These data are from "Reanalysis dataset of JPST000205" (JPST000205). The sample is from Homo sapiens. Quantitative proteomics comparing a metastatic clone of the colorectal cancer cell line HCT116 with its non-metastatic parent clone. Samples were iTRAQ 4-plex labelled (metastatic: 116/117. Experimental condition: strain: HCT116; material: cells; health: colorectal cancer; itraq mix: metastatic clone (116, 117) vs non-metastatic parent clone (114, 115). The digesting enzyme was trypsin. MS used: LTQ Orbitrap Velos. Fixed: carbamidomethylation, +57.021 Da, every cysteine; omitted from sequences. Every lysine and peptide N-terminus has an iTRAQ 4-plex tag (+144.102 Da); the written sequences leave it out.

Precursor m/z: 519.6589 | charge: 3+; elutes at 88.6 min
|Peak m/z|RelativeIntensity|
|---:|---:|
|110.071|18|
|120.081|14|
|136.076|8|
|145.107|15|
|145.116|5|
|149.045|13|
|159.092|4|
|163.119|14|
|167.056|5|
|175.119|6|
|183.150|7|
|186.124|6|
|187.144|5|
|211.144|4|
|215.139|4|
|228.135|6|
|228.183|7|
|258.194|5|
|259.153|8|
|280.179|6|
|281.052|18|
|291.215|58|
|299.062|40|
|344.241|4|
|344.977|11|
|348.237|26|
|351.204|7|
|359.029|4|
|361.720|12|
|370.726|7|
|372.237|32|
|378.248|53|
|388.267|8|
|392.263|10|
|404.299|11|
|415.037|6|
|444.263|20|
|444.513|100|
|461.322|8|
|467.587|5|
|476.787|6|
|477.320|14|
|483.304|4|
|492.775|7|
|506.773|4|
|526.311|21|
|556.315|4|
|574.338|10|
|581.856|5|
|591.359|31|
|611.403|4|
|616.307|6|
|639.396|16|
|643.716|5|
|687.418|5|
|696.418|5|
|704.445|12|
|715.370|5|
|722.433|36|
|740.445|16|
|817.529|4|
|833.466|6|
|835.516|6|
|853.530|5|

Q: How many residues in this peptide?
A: Residue count: 12.

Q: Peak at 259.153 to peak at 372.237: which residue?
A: Gap: 113.084 | Match: leucine or isoleucine (L/I) | Residue mass: 113.084

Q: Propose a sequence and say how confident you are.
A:
1. NIPGITLLNVSK	0.99

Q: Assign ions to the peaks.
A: 291.215 (y(1)); 378.248 (y(2)); 722.433 (b(6)-H2O); 372.237 (b(2)); 591.359 (y(4)); 526.311 (b(4)); 740.445 (b(6)); 639.396 (b(5)); 477.320 (y(3)); 704.445 (y(5)); 574.338 (y(4)-NH3); 259.153 (b(1)); 835.516 (b(7)-H2O); 853.530 (b(7)); 687.418 (y(5)-NH3); 611.403 (a(5)); 344.241 (a(2)); 817.529 (y(6))

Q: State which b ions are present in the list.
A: b1, b2, b4, b5, b6 and b7.

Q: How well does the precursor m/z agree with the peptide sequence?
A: The calculated m/z comes out at 519.6586, for an error of +0.5 ppm.

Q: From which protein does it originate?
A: Large ribosomal subunit protein uL4 (RPL4, P36578), residues 223 to 234.

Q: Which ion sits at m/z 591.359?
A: m/z 591.359: y(4), the last 4 residues (NVSK), charge 1+.